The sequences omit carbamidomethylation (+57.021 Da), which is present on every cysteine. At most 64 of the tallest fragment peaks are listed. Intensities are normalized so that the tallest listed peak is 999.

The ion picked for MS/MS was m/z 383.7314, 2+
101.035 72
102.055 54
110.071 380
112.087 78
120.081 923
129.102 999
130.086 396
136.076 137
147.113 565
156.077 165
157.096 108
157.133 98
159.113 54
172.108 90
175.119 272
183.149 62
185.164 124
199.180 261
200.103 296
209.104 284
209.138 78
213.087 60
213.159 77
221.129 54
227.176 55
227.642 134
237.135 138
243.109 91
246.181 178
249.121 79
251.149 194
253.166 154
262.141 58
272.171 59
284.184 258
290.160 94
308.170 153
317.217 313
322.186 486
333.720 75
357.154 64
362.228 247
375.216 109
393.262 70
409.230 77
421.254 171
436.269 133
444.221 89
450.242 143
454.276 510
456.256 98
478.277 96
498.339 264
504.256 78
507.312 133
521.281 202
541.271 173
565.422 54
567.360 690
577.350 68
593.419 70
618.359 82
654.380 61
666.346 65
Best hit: [Carbamyl]-GVLHAVK
Confidence: 90%
PTMs: carbamylation on the N-terminus; Elemental formula: C34H59N11O9; Theoretical neutral mass: 765.4497 Da; Mass error: -1.9 ppm; Share of listed intensity explained: 53%; Protein match: Enolase 1 (ENO1, P00924); Residues: 61-67; Stretches of unproven order: none
Explained peaks:
101.04 → b1
110.07 → imm(H)
129.10 → y1-H2O
130.09 → y1-NH3
147.11 → y1
172.11 → a2
200.10 → b2
227.64 → y4++
246.18 → y2
284.18 → y5++
308.17 → int HAV
317.22 → y3
322.19 → int LHA
333.72 → y6++
375.22 → precursor-NH3++
421.25 → int VLHA
436.27 → y4-H2O
450.24 → b4
454.28 → y4
521.28 → b5
567.36 → y5

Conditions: Digestion: trypsin. Fragmentation: HCD.